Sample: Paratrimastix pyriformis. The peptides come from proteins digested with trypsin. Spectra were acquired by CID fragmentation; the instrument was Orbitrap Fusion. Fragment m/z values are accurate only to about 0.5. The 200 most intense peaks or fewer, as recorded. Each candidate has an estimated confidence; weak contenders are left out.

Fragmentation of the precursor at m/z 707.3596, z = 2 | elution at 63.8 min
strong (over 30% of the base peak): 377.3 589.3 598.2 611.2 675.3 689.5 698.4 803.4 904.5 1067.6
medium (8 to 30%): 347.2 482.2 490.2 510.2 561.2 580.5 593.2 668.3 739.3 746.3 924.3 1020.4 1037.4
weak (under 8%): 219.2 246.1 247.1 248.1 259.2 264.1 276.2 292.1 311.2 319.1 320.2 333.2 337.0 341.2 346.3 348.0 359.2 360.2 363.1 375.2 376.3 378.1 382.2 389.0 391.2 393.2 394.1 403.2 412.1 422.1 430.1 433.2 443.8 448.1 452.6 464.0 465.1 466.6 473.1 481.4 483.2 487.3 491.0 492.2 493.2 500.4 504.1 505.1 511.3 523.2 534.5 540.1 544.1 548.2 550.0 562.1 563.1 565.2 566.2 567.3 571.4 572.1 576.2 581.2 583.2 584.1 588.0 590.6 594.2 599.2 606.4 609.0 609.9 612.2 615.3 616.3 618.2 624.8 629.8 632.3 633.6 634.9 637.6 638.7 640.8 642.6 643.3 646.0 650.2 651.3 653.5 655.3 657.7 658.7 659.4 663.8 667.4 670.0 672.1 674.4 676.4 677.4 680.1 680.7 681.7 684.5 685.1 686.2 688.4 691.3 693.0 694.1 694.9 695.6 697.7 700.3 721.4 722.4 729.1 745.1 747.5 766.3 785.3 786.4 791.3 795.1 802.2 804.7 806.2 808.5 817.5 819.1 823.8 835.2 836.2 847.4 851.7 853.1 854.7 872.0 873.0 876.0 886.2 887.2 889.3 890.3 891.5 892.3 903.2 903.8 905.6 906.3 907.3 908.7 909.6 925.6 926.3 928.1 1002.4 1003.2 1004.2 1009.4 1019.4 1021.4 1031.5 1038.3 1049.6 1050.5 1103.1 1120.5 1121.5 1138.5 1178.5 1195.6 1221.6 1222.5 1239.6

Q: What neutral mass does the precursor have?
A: 1412.705 Da, obtained as 2 × (m/z − 1.00728).

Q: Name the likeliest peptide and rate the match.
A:
  FAQYTGANALTTR	99%

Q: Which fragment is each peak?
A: y2 276.2, y3 377.3, y4 490.2, y5 561.2, y6 675.3, y7 746.3, y8 803.4, y9 904.5, y10 1067.6, y11 1195.6, y11^2 598.2, b3 347.2, b4 510.2, b5 611.2, b6 668.3, b7 739.3, b9 924.3, b10 1037.4, b11 1138.5, b12 1239.6, y8-NH3 786.4, y11-H2O^2 589.3, b5-H2O 593.2, b6-H2O 650.2, b6-NH3 651.3, b7-H2O 721.4, b8-NH3 836.2, b9-H2O 906.3, b9-NH3 907.3, b10-H2O 1019.4, b10-NH3 1020.4, b11-H2O 1120.5, a4 482.2, a5 583.2, precursor-H2O^2 698.4, y4 13C 491.0, b4 13C 511.3, y5 13C 562.1, b5 13C 612.2, y6 13C 676.4, b7-H2O 13C 722.4, y7 13C 747.5, y9 13C 905.6, b10-NH3 13C 1021.4, b10 13C 1038.3

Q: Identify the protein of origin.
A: Small ribosomal subunit protein uS2 (PAPYR_6278, A0ABQ8UFG5), residues 401 to 413.